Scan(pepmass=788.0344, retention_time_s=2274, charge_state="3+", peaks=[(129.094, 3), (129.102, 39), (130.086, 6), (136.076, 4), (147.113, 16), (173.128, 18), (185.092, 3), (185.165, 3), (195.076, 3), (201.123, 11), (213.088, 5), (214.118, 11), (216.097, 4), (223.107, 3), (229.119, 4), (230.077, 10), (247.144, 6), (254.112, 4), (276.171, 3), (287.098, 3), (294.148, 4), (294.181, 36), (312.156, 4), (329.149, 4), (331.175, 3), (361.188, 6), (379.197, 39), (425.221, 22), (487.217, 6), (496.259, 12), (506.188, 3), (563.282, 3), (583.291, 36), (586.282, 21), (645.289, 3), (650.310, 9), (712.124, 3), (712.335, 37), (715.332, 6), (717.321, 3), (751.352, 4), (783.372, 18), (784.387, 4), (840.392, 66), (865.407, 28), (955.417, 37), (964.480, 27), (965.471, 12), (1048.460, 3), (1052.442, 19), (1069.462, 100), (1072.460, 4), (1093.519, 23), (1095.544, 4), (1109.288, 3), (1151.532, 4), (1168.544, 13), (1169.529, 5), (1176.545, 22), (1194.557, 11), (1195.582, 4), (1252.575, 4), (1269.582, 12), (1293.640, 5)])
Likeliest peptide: KSYPSSTNVETVNDGAESAMFK
Confidence: secure
PTMs: none
Formula: C100H156N26O38S
Error: +0.8 ppm
Explained intensity: 87%
Bonds covered: 17 of 21
Protein match: Advillin (AVIL, O75366)
Location: 319-340
Protein's organism: Homo sapiens
Neutral mass: 2361.081 Da
Interpreted peaks: 129.10 y1-H2O; 130.09 y1-NH3; 136.08 imm Y; 147.11 y1; 173.13 internal-TV-CO; 185.09 internal-PS; 201.12 internal-TV; 214.12 internal-NV; 216.10 internal-TN; 229.12 internal-VE; 230.08 internal-ND; 276.17 y2-H2O; 287.10 internal-NDG; 294.18 y2; 361.19 b3-H2O; 379.20 b3; 425.22 y3; 487.22 internal-PSSTN; 496.26 y4; 563.28 b5; 583.29 y5; 586.28 internal-PSSTNV; 650.31 b6; 712.34 y6; 783.37 y7; 840.39 y8; 865.41 b8; 955.42 y9; 964.48 b9; 1052.44 y10-NH3; 1069.46 y10; 1093.52 b10; 1168.54 y11; 1176.55 b11-H2O; 1194.56 b11; 1269.58 y12; 1293.64 b12

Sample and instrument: The sample derives from Homo sapiens. MS/MS fragmentation: HCD.